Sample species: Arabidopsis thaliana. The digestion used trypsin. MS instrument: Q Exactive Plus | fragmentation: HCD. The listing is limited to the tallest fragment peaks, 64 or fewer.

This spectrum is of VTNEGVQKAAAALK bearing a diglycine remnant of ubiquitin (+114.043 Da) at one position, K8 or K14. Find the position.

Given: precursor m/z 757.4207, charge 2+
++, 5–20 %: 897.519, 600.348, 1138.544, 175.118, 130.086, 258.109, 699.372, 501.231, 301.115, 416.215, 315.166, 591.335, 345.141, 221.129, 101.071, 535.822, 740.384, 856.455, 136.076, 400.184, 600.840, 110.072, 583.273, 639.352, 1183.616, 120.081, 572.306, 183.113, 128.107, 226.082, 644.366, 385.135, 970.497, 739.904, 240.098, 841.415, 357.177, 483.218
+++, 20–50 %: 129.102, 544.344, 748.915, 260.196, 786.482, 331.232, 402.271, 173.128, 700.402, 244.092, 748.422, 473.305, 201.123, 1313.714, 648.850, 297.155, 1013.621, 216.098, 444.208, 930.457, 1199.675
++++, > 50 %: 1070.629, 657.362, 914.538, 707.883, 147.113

The modification sits at K8, so the peptide is VTNEGVQK(+114.04)AAAALK. Evidence: y1 at 147.113, y2 at 260.196 and y6 at 544.344. Fits K8. Does not fit K14.

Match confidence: 0.99
Ion assignments: Imm-Q = 101.071, y1-18 = 129.102, y1-17 = 130.086, y1 = 147.113, a2 = 173.128, b2-18 = 183.113, b2 = 201.123, internal-TN = 216.098, internal-NE-18 = 226.082, internal-NE = 244.092, y2 = 260.196, b3-18 = 297.155, internal-NEG = 301.115, b3 = 315.166, y3 = 331.232, internal-TNE = 345.141, internal-NEGV = 400.184, y4 = 402.271, a4 = 416.215, b4 = 444.208, y5 = 473.305, b5-18 = 483.218, b5 = 501.231, y10(2+) = 535.822, y6 = 544.344, b6-17 = 583.273, y11-18(2+) = 591.335, y11(2+) = 600.348, y12-17(2+) = 648.850, y12(2+) = 657.362, y13-17(2+) = 699.372, y13(2+) = 707.883, prec-18(2+) = 748.422, prec-17(2+) = 748.915, y7 = 786.482, y8-17 = 897.519, y8 = 914.538, b8 = 970.497, y9 = 1013.621, y10 = 1070.629, b11 = 1183.616, y11 = 1199.675, y12 = 1313.714